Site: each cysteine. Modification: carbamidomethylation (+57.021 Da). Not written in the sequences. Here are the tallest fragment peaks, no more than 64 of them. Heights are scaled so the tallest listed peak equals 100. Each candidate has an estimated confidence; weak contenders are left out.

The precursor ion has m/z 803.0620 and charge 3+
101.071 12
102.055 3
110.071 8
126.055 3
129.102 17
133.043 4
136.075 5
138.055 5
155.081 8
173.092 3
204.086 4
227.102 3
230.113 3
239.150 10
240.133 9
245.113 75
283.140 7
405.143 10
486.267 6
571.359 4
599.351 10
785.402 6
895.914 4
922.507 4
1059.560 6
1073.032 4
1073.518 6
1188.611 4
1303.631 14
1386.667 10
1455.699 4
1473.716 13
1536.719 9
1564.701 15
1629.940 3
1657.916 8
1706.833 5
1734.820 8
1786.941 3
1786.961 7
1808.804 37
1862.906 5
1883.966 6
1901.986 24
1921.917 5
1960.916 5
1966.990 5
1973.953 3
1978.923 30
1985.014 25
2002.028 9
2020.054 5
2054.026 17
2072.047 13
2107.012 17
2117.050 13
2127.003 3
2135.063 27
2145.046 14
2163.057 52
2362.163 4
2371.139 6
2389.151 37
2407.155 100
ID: ATQKGIPAGNLRELAHEDTCPE, highly likely
Mods: only the fixed ones
Formula: C100H163N31O36S
Calculated mass: 2406.1598 Da
Precursor error: +1.8 ppm
Bond coverage: 10 of 21
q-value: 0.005
Source protein: Odorant-binding protein 1b (Obp1b, A2AEP0)
Organism: Mus musculus
Neutral mass: 2406.164 Da
Order not shown by the fragments: A1-T2, P7-H16, P21-E22
Peak assignments: 101.071 [imm Q]; 102.055 [imm E]; 110.071 [imm H]; 133.043 [imm C(cam)]; 155.081 [b2-H2O]; 173.092 [b2]; 227.102 [y2-H2O]; 230.113 [TQ internal]; 245.113 [y2]; 283.140 [b3-H2O]; 405.143 [y3]; 486.267 [b5]; 571.359 [a6]; 599.351 [b6]; 895.914 [y16-H2O++]; 1073.032 [b20-H2O++]; 1073.518 [b20-NH3++]; 1657.916 [b16]; 1786.961 [b17]; 1808.804 [y16]; 1883.966 [b18-H2O]; 1901.986 [b18]; 1921.917 [y17]; 1960.916 [y18-H2O]; 1978.923 [y18]; 1985.014 [b19-H2O]; 2107.012 [y19]; 2135.063 [a20]; 2145.046 [b20-H2O]; 2163.057 [b20]; 2407.155 [parent]

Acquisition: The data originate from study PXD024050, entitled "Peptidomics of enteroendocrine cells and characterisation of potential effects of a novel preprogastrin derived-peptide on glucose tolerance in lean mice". Organism: Mus musculus. Proteolytic digestion was not part of the sample preparation. The instrument was Q Exactive.